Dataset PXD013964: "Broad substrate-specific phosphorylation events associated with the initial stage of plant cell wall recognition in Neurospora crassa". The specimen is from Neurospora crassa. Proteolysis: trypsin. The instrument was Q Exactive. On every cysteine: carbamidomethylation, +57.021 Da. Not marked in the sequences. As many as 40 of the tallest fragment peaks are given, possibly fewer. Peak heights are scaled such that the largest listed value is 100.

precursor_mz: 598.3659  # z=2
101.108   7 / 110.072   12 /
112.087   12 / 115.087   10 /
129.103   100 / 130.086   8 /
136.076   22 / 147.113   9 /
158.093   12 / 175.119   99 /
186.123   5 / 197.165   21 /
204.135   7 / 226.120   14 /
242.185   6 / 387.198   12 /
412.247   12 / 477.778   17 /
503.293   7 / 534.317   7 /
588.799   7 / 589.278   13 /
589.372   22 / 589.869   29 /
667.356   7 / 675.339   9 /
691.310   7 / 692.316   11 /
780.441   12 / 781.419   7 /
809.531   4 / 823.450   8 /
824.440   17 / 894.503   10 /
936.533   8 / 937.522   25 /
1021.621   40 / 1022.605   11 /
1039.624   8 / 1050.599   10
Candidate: KIIGQIRPDR (90%)
Chemical formula: C52H94N18O14
Monoisotopic mass: 1194.7197 Da
Precursor mass error: -2.0 ppm
Intensity explained: 50%
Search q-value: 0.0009
Protein match: ATP-dependent RNA helicase dbp2 (drh-1, Q7SBC6)
Location: 302-311
Organism: Neurospora crassa
Precursor neutral mass: 1194.717 Da
Order taken from the database: I3-R7, P8-D9
Peak annotations: y1 (175.119); b9 (1021.621); prec-H2O++ iso1 (589.869); y8-NH3 (937.522); prec-H2O++ (589.372); y7-NH3 (824.440); y8++ (477.778); y3 (387.198); y1-NH3 (158.093); imm(R-NH3) (112.087); y9-NH3 (1050.599); y8-H2O (936.533); y7-H2O (823.450); y9++ (534.317); a1 (101.108); b2 (242.185); b7 (809.531)